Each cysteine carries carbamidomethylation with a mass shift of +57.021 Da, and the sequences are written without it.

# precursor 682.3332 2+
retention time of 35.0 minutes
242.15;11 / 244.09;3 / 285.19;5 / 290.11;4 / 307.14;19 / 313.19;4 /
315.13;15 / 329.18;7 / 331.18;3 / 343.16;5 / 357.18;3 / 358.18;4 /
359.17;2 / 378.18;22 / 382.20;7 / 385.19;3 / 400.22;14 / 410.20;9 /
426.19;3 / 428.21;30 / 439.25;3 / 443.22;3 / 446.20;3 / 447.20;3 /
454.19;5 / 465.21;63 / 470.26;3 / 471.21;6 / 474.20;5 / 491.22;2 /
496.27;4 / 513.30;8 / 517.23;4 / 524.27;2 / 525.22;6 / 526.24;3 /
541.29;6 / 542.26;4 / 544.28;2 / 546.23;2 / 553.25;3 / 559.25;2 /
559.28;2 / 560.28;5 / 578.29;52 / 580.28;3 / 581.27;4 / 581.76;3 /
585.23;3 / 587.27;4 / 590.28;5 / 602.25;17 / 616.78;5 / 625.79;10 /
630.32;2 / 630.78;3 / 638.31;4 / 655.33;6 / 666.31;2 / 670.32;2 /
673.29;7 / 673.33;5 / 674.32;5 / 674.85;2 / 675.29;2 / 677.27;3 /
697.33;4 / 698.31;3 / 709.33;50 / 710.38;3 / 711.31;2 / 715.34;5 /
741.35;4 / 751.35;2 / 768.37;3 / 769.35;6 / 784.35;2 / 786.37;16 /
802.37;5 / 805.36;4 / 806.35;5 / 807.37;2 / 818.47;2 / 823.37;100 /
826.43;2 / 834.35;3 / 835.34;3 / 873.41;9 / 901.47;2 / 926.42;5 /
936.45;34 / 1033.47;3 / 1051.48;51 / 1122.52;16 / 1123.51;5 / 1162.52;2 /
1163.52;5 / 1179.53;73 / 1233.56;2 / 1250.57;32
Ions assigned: y2 307.14, y3 378.18, y4 465.21, y5 578.29, y6 709.33, y7 823.37, y8 936.45, y9 1051.48, y9++ 526.24, y10 1122.52, y11 1179.53, y11++ 590.28, y12 1250.57, y12++ 625.79, b3 242.15, b4 313.19, b5 428.21, b6 541.29, b7 655.33, b8 786.37, y2-NH3 290.11, y4-H2O 447.20, y5-H2O 560.28, y7-H2O 805.36, y7-NH3 806.35, y9-H2O 1033.47, y9-H2O++ 517.23, y10-NH3++ 553.25, y11-NH3 1162.52, y11-H2O++ 581.27, y11-NH3++ 581.76, y12-NH3 1233.56, y12-H2O++ 616.78, b5-H2O 410.20, b7-NH3 638.31, b8-H2O 768.37, b8-NH3 769.35, a4 285.19, a5 400.22, a6 513.30, precursor-H2O++ 673.33, int GAD 244.09, int AGAD 315.13, int GADI 357.18, int INM 359.17, int DINM 474.20
Candidate peptides:
- IAGADINMLSACK | 99%
Modified residues: only the fixed ones | Elemental formula: C56H98N16O19S2 | Error: -8.6 ppm | Explained intensity: 78% | Cleavages seen: 11 of 12 | Precursor neutral mass: 1362.652 Da | Order not fixed by the main ion series: C12-K13

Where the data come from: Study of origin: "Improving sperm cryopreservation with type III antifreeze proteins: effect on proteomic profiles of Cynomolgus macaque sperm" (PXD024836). The sample: organism: Macaca fascicularis; material: sperm. Cleaved with trypsin. These spectra were measured on timsTOF Pro.